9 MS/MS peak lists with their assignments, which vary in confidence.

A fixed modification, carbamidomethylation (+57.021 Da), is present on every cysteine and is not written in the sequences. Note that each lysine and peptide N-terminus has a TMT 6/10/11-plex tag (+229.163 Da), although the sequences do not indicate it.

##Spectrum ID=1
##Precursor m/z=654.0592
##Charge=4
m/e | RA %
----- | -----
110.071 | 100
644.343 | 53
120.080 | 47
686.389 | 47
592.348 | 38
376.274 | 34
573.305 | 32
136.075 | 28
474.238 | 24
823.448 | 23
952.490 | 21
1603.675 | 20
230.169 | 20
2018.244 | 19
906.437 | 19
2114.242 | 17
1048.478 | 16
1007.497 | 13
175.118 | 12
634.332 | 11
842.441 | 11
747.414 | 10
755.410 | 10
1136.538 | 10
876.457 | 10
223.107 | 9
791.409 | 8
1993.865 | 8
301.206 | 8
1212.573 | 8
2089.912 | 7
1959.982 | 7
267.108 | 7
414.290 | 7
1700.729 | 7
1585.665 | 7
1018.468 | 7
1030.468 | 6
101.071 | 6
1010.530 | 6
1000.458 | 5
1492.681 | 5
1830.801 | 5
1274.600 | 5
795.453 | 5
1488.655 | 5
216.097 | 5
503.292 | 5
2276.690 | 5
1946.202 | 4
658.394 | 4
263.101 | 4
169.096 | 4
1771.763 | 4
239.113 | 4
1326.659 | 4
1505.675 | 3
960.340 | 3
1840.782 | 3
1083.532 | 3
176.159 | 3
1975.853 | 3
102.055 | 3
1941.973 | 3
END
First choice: ALDDFDSQVVMDPASYSEK + a potassium ion in place of a proton (+37.956 Da) (site open) - fairly confident
Ions assigned: y1 376.274 | y3 592.348 | y4 755.410 | y5 842.441 | y7 1010.530 | y11 1492.681 | b1 301.206 | b2 414.290 | b4 644.343 | b5 791.409 | b6 906.437 | b12 1603.675 | b13 1700.729 | b14 1771.763 | b12-H2O 1585.665 | b15-H2O 1840.782 | Imm-Q 101.071 | Imm-E 102.055 | Imm-F 120.080 | Imm-Y 136.075 | tag ion 230.169

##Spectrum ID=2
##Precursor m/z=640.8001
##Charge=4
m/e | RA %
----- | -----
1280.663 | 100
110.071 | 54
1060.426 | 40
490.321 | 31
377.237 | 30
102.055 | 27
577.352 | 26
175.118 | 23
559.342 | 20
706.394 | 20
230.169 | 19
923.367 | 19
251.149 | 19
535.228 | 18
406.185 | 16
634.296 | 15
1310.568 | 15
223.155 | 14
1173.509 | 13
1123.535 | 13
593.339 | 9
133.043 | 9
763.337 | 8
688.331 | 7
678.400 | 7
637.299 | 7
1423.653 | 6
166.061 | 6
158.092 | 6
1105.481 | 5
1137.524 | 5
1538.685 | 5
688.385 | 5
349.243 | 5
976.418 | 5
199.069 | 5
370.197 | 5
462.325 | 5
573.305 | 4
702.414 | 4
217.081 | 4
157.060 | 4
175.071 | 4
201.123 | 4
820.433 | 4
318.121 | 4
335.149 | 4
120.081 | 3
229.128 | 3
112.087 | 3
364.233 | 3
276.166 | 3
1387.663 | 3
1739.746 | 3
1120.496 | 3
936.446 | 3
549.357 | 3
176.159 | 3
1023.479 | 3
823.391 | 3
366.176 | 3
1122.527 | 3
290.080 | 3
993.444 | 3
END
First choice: FLSENSDN[Deamidated]IHIHCEVEACR - leaning; alternatively FLSEN[Deamidated]SDNIHIHCEVEACR - doubtful
Ions assigned (top candidate): y1 175.118 | y2 335.149 | y3 406.185 | y4 535.228 | y5 634.296 | y6 763.337 | y7 923.367 | y8 1060.426 | y9 1173.509 | y10 1310.568 | y11 1423.653 | y12 1538.685 | b1 377.237 | b2 490.321 | b3 577.352 | b4 706.394 | b5 820.433 | b8 1137.524 | b10 1387.663 | y1-NH3 158.092 | y2-NH3 318.121 | b3-H2O 559.342 | b4-H2O 688.385 | b8-NH3 1120.496 | a1 349.243 | a2 462.325 | a3 549.357 | a4 678.400 | internal-SE-H2O 199.069 | internal-LS 201.123 | internal-SE 217.081 | internal-IH-CO 223.155 | internal-IH 251.149 | internal-CE 290.080 | internal-IHI 364.233 | internal-N[Deamidated]IH 366.176 | Imm-E 102.055 | Imm-H 110.071 | Imm-R-NH3 112.087 | Imm-F 120.081 | Imm-C(cam) 133.043 | tag ion 230.169

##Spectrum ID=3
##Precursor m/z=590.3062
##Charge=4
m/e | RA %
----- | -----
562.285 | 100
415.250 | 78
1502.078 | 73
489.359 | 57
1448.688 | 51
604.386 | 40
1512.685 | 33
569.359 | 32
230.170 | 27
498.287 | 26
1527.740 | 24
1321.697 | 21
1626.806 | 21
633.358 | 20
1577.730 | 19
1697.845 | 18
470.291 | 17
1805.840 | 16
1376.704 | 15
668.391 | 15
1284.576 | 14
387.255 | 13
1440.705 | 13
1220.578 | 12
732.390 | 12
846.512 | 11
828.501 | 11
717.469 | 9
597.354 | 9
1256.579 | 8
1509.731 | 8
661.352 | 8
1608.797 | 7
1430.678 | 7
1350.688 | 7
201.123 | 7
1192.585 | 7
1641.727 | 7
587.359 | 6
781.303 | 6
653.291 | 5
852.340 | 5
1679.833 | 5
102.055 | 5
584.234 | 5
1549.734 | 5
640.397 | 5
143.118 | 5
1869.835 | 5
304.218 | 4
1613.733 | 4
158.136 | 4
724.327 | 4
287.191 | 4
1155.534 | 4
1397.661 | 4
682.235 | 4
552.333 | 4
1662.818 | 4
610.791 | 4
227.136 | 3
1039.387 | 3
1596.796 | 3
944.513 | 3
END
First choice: GQM[Oxidation]VAVSAQELDELDLK and a potassium ion in place of a proton (+37.956 Da), position not fixed by the fragments - fairly confident
Ions assigned: y2 489.359 | y3 604.386 | y4 717.469 | y5 846.512 | y10 1440.705 | y11 1527.740 | y12 1626.806 | y13 1697.845 | b1 287.191 | b2 415.250 | b3 562.285 | b4 661.352 | b5 732.390 | b10 1284.576 | b11 1397.661 | b12 1512.685 | b13 1641.727 | b15 1869.835 | y3-NH3 587.359 | y5-H2O 828.501 | y6-NH3 944.513 | y11-H2O 1509.731 | y12-H2O 1608.797 | y13-H2O 1679.833 | b3-CH4SO 498.287 | b4-CH4SO 597.354 | b5-CH4SO 668.391 | b10-CH4SO 1220.578 | b12-CH4SO 1448.688 | b13-CH4SO 1577.730 | b15-CH4SO 1805.840 | a2 387.255 | a4 633.358 | a10 1256.579 | a13 1613.733 | Imm-E 102.055 | tag ion 230.170

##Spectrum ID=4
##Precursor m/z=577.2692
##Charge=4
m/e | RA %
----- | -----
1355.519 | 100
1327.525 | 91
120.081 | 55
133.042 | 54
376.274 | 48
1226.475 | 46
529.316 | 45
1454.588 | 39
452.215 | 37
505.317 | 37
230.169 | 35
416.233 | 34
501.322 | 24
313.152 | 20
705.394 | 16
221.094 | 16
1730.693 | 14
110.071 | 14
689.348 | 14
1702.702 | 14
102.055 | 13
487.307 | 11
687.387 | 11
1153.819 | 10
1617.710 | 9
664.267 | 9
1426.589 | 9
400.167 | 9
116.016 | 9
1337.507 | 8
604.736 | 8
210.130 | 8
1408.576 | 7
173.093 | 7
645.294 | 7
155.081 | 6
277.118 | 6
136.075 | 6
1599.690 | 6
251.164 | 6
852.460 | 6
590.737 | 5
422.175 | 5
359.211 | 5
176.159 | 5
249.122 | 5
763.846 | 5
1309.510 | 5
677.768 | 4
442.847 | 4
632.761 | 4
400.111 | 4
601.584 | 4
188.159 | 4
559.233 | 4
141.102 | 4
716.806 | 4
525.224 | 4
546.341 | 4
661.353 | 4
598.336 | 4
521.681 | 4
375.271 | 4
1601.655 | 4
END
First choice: EGICPACGNEVFEAEK, carrying a calcium ion in place of two protons (+37.947 Da) at an undetermined site - fairly confident
Ions assigned: y1 376.274 | y2 505.317 | y4 705.394 | y5 852.460 | y9++ 645.294 | y12 1617.710 | b1 359.211 | b2 416.233 | b3 529.316 | b4 689.348 | b10 1355.519 | b11 1454.588 | b12 1601.655 | b13 1730.693 | y2-H2O 487.307 | y4-H2O 687.387 | y12-H2O 1599.690 | b10-H2O 1337.507 | a3 501.322 | a4 661.353 | a10 1327.525 | a11 1426.589 | a13 1702.702 | internal-FE-CO 249.122 | internal-FE 277.118 | Imm-E 102.055 | Imm-F 120.081 | Imm-C(cam) 133.042 | tag ion 230.169

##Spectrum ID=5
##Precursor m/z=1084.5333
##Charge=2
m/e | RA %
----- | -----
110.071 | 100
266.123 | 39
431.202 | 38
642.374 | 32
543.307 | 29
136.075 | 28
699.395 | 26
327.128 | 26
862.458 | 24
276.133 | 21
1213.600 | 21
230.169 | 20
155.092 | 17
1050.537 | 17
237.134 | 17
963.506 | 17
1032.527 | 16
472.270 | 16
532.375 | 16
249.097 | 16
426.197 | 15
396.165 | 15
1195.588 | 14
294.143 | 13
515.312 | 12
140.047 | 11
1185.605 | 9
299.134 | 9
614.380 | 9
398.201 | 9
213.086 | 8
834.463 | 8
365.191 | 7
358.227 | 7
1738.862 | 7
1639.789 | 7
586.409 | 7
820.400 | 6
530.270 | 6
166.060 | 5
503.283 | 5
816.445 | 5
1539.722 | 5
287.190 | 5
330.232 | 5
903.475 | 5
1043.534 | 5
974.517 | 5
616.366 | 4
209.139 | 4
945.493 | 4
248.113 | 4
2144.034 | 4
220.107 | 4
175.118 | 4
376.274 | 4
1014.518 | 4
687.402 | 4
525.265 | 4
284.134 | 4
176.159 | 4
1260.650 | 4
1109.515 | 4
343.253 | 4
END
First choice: GANAVGYTSYPDNVVHQF - confident
Ions assigned: y2 294.143 | y3 431.202 | y4 530.270 | b1 287.190 | b2 358.227 | b3 472.270 | b4 543.307 | b5 642.374 | b6 699.395 | b7 862.458 | b8 963.506 | b9 1050.537 | b10 1213.600 | b13 1539.722 | y2-H2O 276.133 | b8-H2O 945.493 | b9-H2O 1032.527 | b10-H2O 1195.588 | a2 330.232 | a4 515.312 | a5 614.380 | a7 834.463 | a10 1185.605 | internal-VH-CO 209.139 | internal-PD 213.086 | internal-VH 237.134 | internal-HQ 266.123 | internal-PDN 327.128 | internal-VHQ 365.191 | internal-PDNV 426.197 | internal-PDNVV 525.265 | Imm-H 110.071 | Imm-Y 136.075 | tag ion 230.169

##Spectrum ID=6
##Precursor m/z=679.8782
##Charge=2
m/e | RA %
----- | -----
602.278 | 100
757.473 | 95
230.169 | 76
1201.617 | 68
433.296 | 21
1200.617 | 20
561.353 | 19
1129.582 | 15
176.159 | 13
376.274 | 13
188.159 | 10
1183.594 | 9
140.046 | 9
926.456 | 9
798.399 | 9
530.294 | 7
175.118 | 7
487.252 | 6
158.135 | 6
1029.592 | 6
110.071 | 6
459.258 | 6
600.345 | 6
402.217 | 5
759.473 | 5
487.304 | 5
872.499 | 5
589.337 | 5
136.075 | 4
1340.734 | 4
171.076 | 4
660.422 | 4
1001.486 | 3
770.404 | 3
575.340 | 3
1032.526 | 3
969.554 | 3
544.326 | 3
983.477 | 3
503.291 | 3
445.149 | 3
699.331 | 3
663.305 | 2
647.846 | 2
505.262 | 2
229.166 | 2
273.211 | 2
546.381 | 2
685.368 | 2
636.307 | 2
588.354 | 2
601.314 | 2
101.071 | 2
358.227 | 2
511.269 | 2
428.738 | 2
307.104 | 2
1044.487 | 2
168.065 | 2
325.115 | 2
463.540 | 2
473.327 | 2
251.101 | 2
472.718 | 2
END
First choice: PCDPVQGK - confident
Ions assigned: y1 376.274 | y2 433.296 | y3 561.353 | y4 660.422 | y5 757.473 | y6 872.499 | y7 1032.526 | b2 487.252 | b3 602.278 | b4 699.331 | b5 798.399 | b6 926.456 | b7 983.477 | y3-NH3 544.326 | a2 459.258 | a5 770.404 | Imm-Q 101.071 | tag ion 230.169

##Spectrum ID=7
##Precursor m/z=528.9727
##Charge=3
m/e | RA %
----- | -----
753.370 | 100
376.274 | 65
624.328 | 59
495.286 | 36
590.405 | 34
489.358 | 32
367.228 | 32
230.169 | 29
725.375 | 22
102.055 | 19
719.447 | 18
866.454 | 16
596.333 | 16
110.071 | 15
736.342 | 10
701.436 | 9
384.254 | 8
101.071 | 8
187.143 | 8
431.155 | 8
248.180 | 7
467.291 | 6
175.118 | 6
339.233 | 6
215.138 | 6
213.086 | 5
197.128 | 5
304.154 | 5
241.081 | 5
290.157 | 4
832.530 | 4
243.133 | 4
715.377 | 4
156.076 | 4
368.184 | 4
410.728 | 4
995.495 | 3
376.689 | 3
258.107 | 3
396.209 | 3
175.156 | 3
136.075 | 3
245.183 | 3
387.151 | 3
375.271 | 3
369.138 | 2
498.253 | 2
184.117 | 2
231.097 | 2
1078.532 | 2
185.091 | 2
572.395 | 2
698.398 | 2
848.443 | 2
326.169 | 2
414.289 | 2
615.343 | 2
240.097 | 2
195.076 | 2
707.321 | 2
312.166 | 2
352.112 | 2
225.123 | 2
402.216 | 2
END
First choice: HQTEIEELK - leaning
Ions assigned: y1 376.274 | y2 489.358 | y2++ 245.183 | b1 367.228 | b1++ 184.117 | b2 495.286 | b3 596.333 | b4 725.375 | b3-NH3++ 290.157 | b5-H2O++ 410.728 | b7-H2O 1078.532 | a1 339.233 | a2 467.291 | Imm-Q 101.071 | Imm-E 102.055 | Imm-H 110.071 | tag ion 230.169

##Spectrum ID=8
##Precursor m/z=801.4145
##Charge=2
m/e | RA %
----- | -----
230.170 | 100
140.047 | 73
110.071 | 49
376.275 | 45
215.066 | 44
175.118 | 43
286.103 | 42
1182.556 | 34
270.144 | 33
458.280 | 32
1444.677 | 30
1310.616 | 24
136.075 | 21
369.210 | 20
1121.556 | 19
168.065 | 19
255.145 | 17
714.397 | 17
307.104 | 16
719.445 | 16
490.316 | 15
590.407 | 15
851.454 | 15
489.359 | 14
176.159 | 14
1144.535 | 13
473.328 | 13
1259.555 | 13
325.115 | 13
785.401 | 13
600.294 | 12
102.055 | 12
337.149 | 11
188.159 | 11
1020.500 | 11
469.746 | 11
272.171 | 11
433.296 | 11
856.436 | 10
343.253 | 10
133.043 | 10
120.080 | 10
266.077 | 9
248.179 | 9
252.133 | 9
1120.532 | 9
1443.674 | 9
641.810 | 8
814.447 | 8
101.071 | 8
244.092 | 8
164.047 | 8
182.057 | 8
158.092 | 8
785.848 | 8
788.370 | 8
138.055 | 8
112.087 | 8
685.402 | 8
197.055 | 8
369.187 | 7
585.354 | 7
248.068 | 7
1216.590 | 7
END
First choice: LDINECLENPR - confident
Ions assigned: y1 175.118 | y2 272.171 | y6 788.370 | y9 1144.535 | y10 1259.555 | b1 343.253 | b2 458.280 | b4 685.402 | b5 814.447 | y1-NH3 158.092 | y2-NH3 255.145 | y3-NH3 369.187 | Imm-E 102.055 | Imm-R-NH3 112.087 | Imm-C(cam) 133.043 | tag ion 230.170

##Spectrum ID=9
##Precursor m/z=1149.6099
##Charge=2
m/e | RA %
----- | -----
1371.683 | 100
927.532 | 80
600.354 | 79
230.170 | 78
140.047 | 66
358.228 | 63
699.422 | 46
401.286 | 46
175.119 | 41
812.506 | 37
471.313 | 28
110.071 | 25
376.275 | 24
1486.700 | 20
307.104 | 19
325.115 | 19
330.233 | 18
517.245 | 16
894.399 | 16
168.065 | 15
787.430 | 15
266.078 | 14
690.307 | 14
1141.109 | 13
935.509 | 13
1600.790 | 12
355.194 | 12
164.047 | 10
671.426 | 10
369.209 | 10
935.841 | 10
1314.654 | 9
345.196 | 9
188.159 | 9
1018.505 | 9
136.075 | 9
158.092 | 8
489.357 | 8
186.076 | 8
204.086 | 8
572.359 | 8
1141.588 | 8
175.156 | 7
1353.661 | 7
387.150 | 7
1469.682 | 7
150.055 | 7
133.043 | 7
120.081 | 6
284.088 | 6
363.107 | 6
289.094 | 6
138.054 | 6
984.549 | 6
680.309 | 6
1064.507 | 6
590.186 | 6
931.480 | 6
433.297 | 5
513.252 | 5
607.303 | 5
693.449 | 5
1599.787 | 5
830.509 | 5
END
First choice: QLEVLN[Deamidated]GPAQSGSPSSDLLR - confident
Ions assigned: y1 175.119 | y3 401.286 | y7 787.430 | y9 931.480 | y10 1018.505 | y13 1314.654 | y14 1371.683 | y15 1486.700 | y16 1599.787 | b1 358.228 | b2 471.313 | b3 600.354 | b4 699.422 | b5 812.506 | b6 927.532 | b7 984.549 | y1-NH3 158.092 | y14-H2O 1353.661 | y15-NH3 1469.682 | a1 330.233 | a3 572.359 | a4 671.426 | internal-PSSD 387.150 | tag ion 230.170

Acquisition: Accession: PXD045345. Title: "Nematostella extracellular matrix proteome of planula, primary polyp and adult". The sample originates from Nematostella vectensis. The study defines the extracellular matrix proteome (matrisome) of the sea anemone Nematostella vectensis and how it changes across life stages. Decellularized mesoglea from planula larvae (3 dpf), primary polyps (10 dpf) and adults was analysed in biological triplicates by TMT9plex quantitative proteomics with high pH fractionation. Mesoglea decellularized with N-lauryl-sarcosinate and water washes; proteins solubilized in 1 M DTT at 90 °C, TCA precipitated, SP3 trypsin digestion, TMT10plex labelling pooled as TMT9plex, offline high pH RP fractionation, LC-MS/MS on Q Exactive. The protease used was trypsin. Instrument for these spectra: Q Exactive.